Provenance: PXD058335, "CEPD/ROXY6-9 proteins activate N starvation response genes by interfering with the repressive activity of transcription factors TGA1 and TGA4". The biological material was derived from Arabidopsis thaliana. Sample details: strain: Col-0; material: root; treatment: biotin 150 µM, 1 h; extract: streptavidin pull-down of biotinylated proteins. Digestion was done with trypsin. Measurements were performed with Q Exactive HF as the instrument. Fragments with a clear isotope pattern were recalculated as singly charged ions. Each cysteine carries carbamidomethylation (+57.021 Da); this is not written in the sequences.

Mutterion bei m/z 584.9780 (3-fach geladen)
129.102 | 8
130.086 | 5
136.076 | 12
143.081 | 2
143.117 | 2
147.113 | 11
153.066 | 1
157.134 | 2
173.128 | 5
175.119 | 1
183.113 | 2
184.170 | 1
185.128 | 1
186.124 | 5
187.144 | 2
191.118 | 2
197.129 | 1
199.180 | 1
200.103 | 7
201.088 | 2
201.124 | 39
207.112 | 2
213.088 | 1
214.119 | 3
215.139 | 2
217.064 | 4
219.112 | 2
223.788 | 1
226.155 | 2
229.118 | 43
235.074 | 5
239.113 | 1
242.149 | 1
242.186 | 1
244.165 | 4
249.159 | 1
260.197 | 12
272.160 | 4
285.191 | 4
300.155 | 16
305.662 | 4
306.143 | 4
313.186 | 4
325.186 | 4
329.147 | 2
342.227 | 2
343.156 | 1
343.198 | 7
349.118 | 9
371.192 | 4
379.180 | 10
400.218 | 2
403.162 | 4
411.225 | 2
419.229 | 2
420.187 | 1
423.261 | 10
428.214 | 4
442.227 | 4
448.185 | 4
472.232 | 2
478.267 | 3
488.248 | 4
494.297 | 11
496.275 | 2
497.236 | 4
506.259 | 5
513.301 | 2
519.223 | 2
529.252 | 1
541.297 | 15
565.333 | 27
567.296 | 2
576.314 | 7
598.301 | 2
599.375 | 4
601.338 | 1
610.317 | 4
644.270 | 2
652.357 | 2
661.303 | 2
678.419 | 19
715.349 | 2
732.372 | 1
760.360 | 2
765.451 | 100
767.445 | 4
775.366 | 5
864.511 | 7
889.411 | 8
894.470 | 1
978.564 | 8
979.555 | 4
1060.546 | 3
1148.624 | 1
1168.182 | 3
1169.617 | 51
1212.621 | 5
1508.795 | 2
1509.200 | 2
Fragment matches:
  129.102 y1-H2O
  130.086 y1-NH3
  136.076 immonium Y
  143.081 internal-AA
  147.113 y1
  157.134 internal-LA-CO
  185.128 internal-LA
  186.124 internal-NV-CO
  200.103 internal-AAG
  201.088 internal-EA
  201.124 a2
  214.119 internal-NV
  217.064 internal-SM(ox)-H2O
  229.118 b2
  235.074 internal-SM(ox)
  242.149 internal-AGL
  242.186 y2-H2O
  260.197 y2
  272.160 a3
  300.155 b3
  306.143 internal-AAY
  313.186 internal-AAGL
  329.147 internal-EAAG
  343.198 a4
  349.118 internal-SM(ox)N
  371.192 b4
  400.218 a5
  419.229 internal-LAAY
  423.261 y3
  428.214 b5
  448.185 internal-SM(ox)NV
  494.297 y4
  513.301 a6
  541.297 b6
  565.333 y5
  598.301 y11-NH3²⁺
  610.317 b7-H2O
  678.419 y6
  765.451 y7
  775.366 b8
  864.511 y8
  889.411 b9
  978.564 y9
  1148.624 y11-CH4SO
  1212.621 y11
Call: VEAAGLSM(ox)NVSLAAYLK
ID confidence: secure, 99%
Other possibilities: none found
Mods: oxidation on M8
Molecular formula: C77H129N19O25S
Calculated monoisotopic mass: 1751.9128 Da
Intensity explained: 70%
Backbone bonds with an ion: 14 of 16
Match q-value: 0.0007